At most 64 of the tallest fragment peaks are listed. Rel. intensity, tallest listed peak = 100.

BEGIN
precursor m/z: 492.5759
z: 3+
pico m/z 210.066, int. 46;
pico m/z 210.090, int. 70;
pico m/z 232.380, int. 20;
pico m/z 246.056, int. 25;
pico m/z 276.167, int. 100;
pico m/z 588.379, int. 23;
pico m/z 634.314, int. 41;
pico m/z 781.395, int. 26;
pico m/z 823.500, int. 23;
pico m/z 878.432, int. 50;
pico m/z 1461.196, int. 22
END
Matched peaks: 276.167 = y2 +TR; 634.314 = y5 +N[Deamidated]KD; 781.395 = y6 +F; 878.432 = y7 +P
Top candidate: SPSASPAPFN[Deamidated]KDTR - 0.65
Measured neutral mass: 1474.706 Da

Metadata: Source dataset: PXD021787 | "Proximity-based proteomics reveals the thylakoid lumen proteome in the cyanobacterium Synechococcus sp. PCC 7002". Species in the dataset: Synechococcus sp. and Picosynechococcus sp. PCC 7002. Sample details: strain: PCC 7002; material: cells; medium: A+ medium, 37 °C, continuous light; treatment: biotin-phenol 2.5 mM 30 min then H2O2 10 mM 1 min (APEX2 labelling); extract: streptavidin enrichment of biotinylated proteins, on-bead trypsin digest. Digestion protease: trypsin. Instrument of acquisition: Q Exactive HF-X. Multiply charged fragments may be listed at their singly charged m/z, since the data were charge-deconvoluted.